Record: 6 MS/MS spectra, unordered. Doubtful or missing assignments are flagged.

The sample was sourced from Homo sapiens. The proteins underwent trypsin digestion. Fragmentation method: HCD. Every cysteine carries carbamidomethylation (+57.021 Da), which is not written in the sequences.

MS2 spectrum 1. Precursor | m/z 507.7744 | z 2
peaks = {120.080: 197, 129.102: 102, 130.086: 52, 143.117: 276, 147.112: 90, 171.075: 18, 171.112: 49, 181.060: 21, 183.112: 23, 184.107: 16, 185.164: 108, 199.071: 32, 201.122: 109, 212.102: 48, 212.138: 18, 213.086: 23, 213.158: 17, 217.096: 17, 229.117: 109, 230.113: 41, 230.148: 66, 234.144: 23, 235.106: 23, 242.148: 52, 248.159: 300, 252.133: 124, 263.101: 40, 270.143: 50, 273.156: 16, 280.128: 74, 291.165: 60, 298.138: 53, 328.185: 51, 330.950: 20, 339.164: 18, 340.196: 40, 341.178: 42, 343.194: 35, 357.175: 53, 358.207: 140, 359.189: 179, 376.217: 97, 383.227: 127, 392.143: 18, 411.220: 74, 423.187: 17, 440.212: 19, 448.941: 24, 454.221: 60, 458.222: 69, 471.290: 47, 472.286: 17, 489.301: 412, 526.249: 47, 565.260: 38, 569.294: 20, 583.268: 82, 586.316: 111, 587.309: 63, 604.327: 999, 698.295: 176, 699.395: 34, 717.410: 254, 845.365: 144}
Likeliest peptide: [-17.0265]-QSVIDLQTK - very high
Mass error: -5.0 ppm
Assignments:
y1 147.112
y2 248.159
y3 376.217
y4 489.301
y5 604.327
y6 717.410
b2 199.071
b3 298.138
b4 411.220
b5 526.249
y1-H2O 129.102
y1-NH3 130.086
y2-H2O 230.148
y3-H2O 358.207
y3-NH3 359.189
y4-H2O 471.290
y5-H2O 586.316
y6-H2O 699.395
b2-H2O 181.060
b3-H2O 280.128
a2 171.075
a3 270.143
a4 383.227
internal-VI-CO 185.164
internal-ID-CO 201.122
internal-QT-H2O 212.102
internal-VI 213.158
internal-ID 229.117
internal-QT 230.113
internal-LQ 242.148
internal-VID 328.185
internal-LQT 343.194
internal-DLQ 357.175
internal-DLQT 458.222

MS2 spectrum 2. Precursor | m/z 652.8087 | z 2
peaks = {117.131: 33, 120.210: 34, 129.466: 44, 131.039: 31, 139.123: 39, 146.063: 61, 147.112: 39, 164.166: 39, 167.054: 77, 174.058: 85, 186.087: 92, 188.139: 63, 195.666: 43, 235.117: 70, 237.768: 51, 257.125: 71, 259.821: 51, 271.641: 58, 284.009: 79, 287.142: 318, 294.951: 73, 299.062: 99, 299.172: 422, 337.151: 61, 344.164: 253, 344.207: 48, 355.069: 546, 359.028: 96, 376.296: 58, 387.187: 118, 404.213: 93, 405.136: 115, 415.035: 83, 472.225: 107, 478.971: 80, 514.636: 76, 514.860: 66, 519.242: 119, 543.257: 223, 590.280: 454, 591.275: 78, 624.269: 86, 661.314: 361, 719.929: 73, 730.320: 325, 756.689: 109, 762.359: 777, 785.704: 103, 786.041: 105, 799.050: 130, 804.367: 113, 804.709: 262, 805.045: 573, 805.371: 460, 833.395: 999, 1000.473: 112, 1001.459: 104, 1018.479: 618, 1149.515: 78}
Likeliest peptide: [+42.0106]-MIGQATAADQEK - very high
Mass error: -3.8 ppm
Assignments:
y1 147.112
y3 404.213
y4 519.242
y5 590.280
y6 661.314
y7 762.359
y8 833.395
y10 1018.479
b1 174.058
b2 287.142
b3 344.164
b4 472.225
b5 543.257
y3-NH3 387.187
y10-H2O 1000.473
y10-NH3 1001.459
a1 146.063
internal-GQ 186.087
internal-GQA 257.125
internal-IGQ 299.172

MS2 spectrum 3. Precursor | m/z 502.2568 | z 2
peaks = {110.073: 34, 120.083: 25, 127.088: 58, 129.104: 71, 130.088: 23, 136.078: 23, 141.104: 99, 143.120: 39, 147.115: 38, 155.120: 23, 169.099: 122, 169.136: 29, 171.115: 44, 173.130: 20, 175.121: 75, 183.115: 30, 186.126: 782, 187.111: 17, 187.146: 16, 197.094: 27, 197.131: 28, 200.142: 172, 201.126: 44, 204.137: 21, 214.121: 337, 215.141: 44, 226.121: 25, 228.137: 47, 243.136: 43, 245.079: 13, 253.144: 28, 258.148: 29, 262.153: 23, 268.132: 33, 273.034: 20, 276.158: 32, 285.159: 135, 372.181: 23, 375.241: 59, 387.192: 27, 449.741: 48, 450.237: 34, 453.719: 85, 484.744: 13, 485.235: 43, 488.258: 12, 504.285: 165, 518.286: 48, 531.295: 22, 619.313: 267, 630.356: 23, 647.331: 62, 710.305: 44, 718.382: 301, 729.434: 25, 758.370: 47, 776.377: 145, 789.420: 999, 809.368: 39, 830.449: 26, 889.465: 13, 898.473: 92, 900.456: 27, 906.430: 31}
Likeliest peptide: NVAVDELSR via the M+1 peak - high
Assignments:
y1 175.121
y2 262.153
y3 375.241
y4 504.285
y5 619.313
y6 718.382
y7 789.420
b2 214.121
b3 285.159
b2-NH3 197.094
b3-NH3 268.132
a2 186.126
internal-VA-CO 143.120
internal-VA 171.115
internal-LS-CO 173.130
internal-LS-H2O 183.115
internal-LS 201.126
internal-EL-CO 215.141
internal-EL 243.136
internal-DE 245.079

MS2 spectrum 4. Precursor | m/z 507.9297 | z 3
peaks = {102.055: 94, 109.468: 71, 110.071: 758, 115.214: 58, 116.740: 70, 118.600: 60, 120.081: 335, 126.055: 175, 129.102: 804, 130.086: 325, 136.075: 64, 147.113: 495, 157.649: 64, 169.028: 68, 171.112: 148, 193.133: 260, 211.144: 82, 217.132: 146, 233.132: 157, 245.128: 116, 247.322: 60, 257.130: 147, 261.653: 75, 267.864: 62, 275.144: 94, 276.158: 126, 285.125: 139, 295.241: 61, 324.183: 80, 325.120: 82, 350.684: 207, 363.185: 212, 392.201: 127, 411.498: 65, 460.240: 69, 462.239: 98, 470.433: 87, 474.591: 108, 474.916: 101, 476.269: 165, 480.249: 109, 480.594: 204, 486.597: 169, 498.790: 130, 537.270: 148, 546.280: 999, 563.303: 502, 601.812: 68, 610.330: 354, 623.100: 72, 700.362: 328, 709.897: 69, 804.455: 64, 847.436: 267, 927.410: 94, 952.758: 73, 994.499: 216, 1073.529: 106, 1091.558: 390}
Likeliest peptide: [+42.0106]-M[+15.9949]IKPFFHSLSEK - very high
Mass error: -1.6 ppm
Assignments:
y1 147.113
y2 276.158
y3 363.185
y4 476.269
y5 563.303
y6 700.362
y6++ 350.684
y7 847.436
y8 994.499
y9 1091.558
y9++ 546.280
y10++ 610.330
b7++ 480.249
y1-H2O 129.102
y1-NH3 130.086
y9-H2O 1073.529
y9-H2O++ 537.270
y10-NH3++ 601.812
b2-H2O 285.125
a2 275.144
parent-CH4SO+++ 486.597
internal-PF-CO 217.132
internal-PF 245.128
imm E 102.055
imm H 110.071
imm F 120.081

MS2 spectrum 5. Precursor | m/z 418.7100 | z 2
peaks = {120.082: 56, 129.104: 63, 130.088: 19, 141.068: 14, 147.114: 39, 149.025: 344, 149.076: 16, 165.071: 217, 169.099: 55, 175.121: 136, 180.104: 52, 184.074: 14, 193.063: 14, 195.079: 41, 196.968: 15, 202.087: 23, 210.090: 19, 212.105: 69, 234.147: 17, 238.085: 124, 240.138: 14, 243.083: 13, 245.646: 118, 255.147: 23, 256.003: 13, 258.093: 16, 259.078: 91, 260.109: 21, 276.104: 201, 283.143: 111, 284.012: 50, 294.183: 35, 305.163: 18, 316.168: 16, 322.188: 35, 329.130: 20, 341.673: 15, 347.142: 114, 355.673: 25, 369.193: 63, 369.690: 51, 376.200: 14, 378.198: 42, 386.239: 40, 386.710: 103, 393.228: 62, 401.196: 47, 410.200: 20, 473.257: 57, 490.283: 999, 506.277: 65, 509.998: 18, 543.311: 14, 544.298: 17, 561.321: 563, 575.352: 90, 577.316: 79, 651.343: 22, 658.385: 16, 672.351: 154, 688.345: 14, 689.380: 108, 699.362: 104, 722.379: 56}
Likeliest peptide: M[+15.9949]QAPAFR - very high
Mass error: +5.2 ppm
Assignments:
y1 175.121
y2 322.188
y3 393.228
y4 490.283
y4++ 245.646
y5 561.321
y6 689.380
b2 276.104
b3 347.142
y2-NH3 305.163
y3-NH3 376.200
y4-NH3 473.257
y5-NH3 544.298
y6-NH3 672.351
b2-CH4SO 212.105
b2-H2O 258.093
b2-NH3 259.078
b3-CH4SO 283.143
b3-H2O 329.130
parent-CH4SO++ 386.710
parent-NH3++ 410.200
internal-AP 169.099
internal-APA 240.138
internal-PAF 316.168
imm F 120.082

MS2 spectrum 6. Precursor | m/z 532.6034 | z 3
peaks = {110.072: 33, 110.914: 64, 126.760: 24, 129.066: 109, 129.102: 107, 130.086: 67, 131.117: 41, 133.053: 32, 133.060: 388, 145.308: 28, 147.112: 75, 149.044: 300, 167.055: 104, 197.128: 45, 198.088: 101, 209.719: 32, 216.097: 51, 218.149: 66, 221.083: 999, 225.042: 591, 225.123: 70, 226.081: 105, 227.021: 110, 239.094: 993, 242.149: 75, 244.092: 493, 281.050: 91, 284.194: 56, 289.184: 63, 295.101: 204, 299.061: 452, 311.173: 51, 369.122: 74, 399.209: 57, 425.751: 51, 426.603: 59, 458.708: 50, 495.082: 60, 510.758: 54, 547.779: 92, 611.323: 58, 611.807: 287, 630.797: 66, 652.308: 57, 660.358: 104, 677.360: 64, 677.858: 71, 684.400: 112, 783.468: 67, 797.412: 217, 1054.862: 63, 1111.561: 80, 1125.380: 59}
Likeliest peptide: N[+0.9840]QLQNTVHELEAAK - low; alternatively NQ[+0.9840]LQNTVHELEAAK - low
Same sequence; the site is what is uncertain.
Assignments (first sequence):
y1 147.112
y2 218.149
y3 289.184
y6 660.358
y7 797.412
y7++ 399.209
y10 1111.561
b2 244.092
y1-H2O 129.102
y1-NH3 130.086
y10-NH3++ 547.779
y11-NH3++ 611.807
b2-H2O 226.081
a2 216.097
imm H 110.072